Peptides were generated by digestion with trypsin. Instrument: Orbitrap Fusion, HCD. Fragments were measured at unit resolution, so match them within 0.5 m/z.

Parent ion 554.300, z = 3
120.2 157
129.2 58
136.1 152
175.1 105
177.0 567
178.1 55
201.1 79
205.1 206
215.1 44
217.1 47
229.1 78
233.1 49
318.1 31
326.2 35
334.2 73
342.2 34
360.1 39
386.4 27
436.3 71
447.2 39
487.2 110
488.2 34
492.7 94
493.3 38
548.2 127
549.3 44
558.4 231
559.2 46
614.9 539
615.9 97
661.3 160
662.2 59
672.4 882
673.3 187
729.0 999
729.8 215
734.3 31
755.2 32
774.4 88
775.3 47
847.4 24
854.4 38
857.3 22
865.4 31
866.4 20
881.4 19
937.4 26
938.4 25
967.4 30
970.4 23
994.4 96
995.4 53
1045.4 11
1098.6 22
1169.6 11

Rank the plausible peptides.
GFLDLMLVREPSQR (confidence 99%)

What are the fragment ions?
imm(F) at 120.2, y1 at 175.1, a2 at 177.0, b2 at 205.1, b3 at 318.1, y4 at 487.2, y4 13C at 488.2, y8^2 at 492.7, precursor-H2O^3 at 548.2, y9^2 at 558.4, y10^2 at 614.9, y11^2 at 672.4, y12^2 at 729.0, y7-NH3 at 854.4, b9 at 1045.4, y9-NH3 at 1098.6

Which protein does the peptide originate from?
Serine/threonine-protein kinase PAK 5 (Pak5, Q8C015), residues 675 to 688.

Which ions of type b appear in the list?
b2, b3 and b9.

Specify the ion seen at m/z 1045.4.
At m/z 1045.4: b9, corresponding to the first 9 residues (GFLDLMLVR), charge 1+.

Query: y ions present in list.
y1, y4, y8, y9, y10, y11 and y12.